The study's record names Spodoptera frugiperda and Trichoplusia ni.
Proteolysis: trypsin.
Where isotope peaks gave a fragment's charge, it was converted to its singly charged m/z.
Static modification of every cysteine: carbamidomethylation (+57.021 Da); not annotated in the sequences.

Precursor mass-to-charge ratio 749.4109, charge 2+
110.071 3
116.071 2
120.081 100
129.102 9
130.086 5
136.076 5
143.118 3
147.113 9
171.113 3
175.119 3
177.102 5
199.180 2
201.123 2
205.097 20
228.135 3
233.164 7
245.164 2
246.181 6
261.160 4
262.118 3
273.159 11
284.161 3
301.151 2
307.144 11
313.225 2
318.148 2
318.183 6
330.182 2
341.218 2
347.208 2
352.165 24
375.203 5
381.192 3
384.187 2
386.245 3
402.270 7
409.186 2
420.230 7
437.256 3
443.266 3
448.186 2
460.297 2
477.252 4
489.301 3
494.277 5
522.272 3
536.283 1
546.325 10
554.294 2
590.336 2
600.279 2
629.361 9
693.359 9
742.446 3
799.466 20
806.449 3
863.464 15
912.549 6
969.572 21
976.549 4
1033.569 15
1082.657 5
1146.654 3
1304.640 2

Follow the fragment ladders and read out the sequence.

From precursor m/z 749.4109 and charge 2+, the neutral mass comes to 1496.807 Da.

y ladder from the C-terminus, baseline water + proton = 19.018:
y1 147.113: +128.095 = K
y2 246.181: +99.068 = V
y? 402.270: +156.089 = a gap consistent with R, or G + V
y? 489.301: +87.031 = S
y? 546.325: +57.024 = G
y? 693.359: +147.034 = M(+15.99)
y? 806.449: +113.090 = L/I
y? 863.464: +57.015 = G
y? 976.549: +113.085 = L/I
y? 1033.569: +57.020 = G
y? 1146.654: +113.085 = L/I
Last y ion to whole peptide (MH+): 351.16 = an open gap

b series read N-terminus first; origin at a proton (1.007):
b2 205.097: +204.090 = a gap consistent with F + G
b3 352.165: +147.068 = F
b5 522.272: +170.107 = a gap consistent with A + V, or G + L/I

That gives <204.090>FLGLGLM(+15.99)GS<156.089>VK; these steps do not settle the rest. I and L are not distinguished.

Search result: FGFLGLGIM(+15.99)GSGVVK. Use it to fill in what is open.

Gap 204.090 -> FG (204.090)
Gap 156.089 -> GV (156.090)
The peptide's calculated mass is 1496.806 Da.

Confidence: 0.99
What each peak is:
immonium F 120.081
y(1)-18 129.102
y(1)-17 130.086
LG-28 internal 143.118
y(1) 147.113
LG internal 171.113
a(2) 177.102
b(2) 205.097
GLG internal 228.135
FL-28 internal 233.164
y(2) 246.181
FL internal 261.160
GSGV internal 301.151
GIM(+15.99) internal 318.148
GFL internal 318.183
LGLG internal 341.218
b(3) 352.165
GFLG internal 375.203
y(4) 402.270
y(5) 489.301
a(5) 494.277
b(5) 522.272
y(6) 546.325
y(7)-64 629.361
y(7) 693.359
y(8)-64 742.446
y(9)-64 799.466
y(8) 806.449
y(9) 863.464
y(10)-64 912.549
y(11)-64 969.572
y(10) 976.549
y(11) 1033.569
y(12)-64 1082.657
y(12) 1146.654